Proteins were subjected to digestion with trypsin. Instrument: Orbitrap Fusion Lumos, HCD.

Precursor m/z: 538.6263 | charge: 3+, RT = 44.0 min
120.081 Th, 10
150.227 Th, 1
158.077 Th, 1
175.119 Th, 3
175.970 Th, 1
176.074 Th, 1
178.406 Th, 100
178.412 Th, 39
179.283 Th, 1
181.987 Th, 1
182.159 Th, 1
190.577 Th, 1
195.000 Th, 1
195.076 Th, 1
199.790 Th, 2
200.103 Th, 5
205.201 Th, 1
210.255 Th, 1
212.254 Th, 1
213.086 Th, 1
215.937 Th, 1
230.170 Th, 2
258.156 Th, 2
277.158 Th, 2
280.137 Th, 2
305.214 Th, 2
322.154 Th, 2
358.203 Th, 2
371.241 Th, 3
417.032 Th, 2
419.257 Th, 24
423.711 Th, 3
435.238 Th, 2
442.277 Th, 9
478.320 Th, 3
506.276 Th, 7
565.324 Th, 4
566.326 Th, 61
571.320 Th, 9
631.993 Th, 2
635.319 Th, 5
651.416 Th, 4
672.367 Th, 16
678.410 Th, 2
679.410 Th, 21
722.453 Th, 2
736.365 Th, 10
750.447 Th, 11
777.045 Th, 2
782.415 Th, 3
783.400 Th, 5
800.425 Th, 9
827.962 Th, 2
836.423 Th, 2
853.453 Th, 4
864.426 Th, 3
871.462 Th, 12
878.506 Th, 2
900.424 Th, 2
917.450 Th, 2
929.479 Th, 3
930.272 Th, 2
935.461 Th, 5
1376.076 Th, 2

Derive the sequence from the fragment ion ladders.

The precursor ion at m/z 538.6263 carries charge 3+, so its neutral mass is 1612.857 Da.

For the y series, read from the C-terminus and start from water plus a proton (19.018):
y1 175.119: +156.101 = R
y2 322.154: +147.035 = M(+15.99)
y3 435.238: +113.084 = L/I
y4 506.276: +71.038 = A
y5 635.319: +129.043 = E
y6 736.365: +101.046 = T
y7 864.426: +128.061 = Q
y8 935.461: +71.035 = A
Beyond the last y ion, up to the whole peptide (MH+): 678.40 = an unread stretch

Stepping through the b ions from the N-terminus, beginning from a proton (1.007):
b1 419.257: +418.250 = N with the terminal +304.21
b2 566.326: +147.069 = F
b3 679.410: +113.084 = L/I
b4 750.447: +71.037 = A
b5 878.506: +128.059 = Q

The matching peptide is (+304.21)-NFLAQTEALM(+15.99)R; 1612.857 Da is its calculated mass. Telling L from I takes more than these masses.

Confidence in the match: 0.99
Peak labels:
ion	m/z
immonium F	120.081
y1	175.119
y2-CH4SO	258.156
cleaved tag	305.214
y2	322.154
y3-CH4SO	371.241
b1	419.257
y7-H2O++	423.711
y3	435.238
y4-CH4SO	442.277
y4	506.276
b2	566.326
y5-CH4SO	571.320
y5	635.319
a3	651.416
y6-CH4SO	672.367
b3	679.410
a4	722.453
y6	736.365
b4	750.447
y7-CH4SO	800.425
y7	864.426
y8-CH4SO	871.462
b5	878.506
y8-H2O	917.450
y8	935.461